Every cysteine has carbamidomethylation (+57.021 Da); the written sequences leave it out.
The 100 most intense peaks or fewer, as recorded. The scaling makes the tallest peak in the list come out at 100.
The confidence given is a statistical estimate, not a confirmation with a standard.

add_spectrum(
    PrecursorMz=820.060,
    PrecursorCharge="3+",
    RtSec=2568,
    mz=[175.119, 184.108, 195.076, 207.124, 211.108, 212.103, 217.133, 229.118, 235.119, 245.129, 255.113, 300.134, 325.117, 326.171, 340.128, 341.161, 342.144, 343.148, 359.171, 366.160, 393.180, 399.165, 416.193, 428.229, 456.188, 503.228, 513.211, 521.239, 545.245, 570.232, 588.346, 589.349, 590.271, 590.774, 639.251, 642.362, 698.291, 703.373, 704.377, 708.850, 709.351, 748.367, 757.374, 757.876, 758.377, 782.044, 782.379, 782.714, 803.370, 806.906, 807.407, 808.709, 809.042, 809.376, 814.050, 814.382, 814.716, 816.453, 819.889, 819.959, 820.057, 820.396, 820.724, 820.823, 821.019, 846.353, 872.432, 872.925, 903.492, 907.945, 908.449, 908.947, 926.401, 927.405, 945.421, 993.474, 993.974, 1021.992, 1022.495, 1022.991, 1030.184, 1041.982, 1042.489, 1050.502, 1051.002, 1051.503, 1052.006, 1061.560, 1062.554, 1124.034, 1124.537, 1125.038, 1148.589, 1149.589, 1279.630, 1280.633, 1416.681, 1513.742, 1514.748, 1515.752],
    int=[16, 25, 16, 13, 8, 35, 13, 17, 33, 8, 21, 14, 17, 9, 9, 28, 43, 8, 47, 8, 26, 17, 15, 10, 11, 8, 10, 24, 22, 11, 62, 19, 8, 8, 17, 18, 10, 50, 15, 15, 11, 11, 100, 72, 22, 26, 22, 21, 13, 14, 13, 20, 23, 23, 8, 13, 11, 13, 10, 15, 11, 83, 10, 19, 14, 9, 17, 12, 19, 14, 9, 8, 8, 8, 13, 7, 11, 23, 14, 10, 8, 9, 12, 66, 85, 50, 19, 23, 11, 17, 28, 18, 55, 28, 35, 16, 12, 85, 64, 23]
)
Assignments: 757.374 -> y13^2+, 1051.002 -> y20^2+ isotope, 1513.742 -> y13, 757.876 -> y13^2+ isotope, 1050.502 -> y20^2+, 1514.748 -> y13 isotope, 588.346 -> y4, 1148.589 -> y10, 703.373 -> y5, 1051.503 -> y20^2+ 2nd isotope, 359.171 -> b3, 342.144 -> b3-NH3, 1279.630 -> y11, 212.103 -> b2, 235.119 -> int PH, 1124.537 -> y21^2+ isotope, 1149.589 -> y10 isotope, 341.161 -> b3-H2O, 782.044 -> y22^3+, 184.108 -> a2, 1021.992 -> y19^2+, 1515.752 -> y13 2nd isotope, 1061.560 -> y9, 758.377 -> y13^2+ 2nd isotope, 782.379 -> y22^3+ isotope, 782.714 -> y22^3+ 2nd isotope, 589.349 -> y4 isotope, 903.492 -> y7, 1052.006 -> y20^2+ 3rd isotope, 1125.038 -> y21^2+ 2nd isotope, 1124.034 -> y21^2+, 229.118 -> int LD, 399.165 -> b4-NH3, 872.432 -> y15^2+, 1280.633 -> y11 isotope, 175.119 -> y1, 195.076 -> b2-NH3, 416.193 -> b4, 708.850 -> y12^2+, 704.377 -> y5 isotope, 806.906 -> y14^2+, 1022.495 -> y19^2+ isotope, 907.945 -> y16^2+, 207.124 -> int PH-CO, 217.133 -> int PF-CO, 814.382 -> precursor-H2O^3+ isotope, 807.407 -> y14^2+ isotope, 816.453 -> y6, 945.421 -> b10, 1416.681 -> y12, 1042.489 -> y20-NH3^2+ isotope, 709.351 -> y12^2+ isotope, 748.367 -> y13-H2O^2+, 1062.554 -> y9 isotope, 814.716 -> precursor-H2O^3+ 2nd isotope, 993.974 -> y18^2+ isotope, 820.057 -> precursor^3+, 456.188 -> b5-NH3, 1022.991 -> y19^2+ 2nd isotope, 513.211 -> b6-NH3, 698.291 -> b8-NH3, 908.449 -> y16^2+ isotope, 1041.982 -> y20-NH3^2+, 846.353 -> b9, 590.271 -> b12^2+, 814.050 -> precursor-H2O^3+, 908.947 -> y16^2+ 2nd isotope, 927.405 -> b10-H2O, 590.774 -> b12^2+ isotope, 245.129 -> int PF, 366.160 -> int PHM, 343.148 -> b3-NH3 isotope, 993.474 -> y18^2+
Peptide candidates:
- NPFGGGNAMVPHMSGTSLDAQK[hydroxyisobutyryl]R (prob. 0.90)
Molecular formula: C103H164N32O34S2; Order not fixed by the main ion series: G6-N7, G15-T16, A20-K22

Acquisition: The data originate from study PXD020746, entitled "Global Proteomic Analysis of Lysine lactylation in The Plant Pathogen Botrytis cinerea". Protease: trypsin. Spectra from Q Exactive HF, fragmentation method HCD.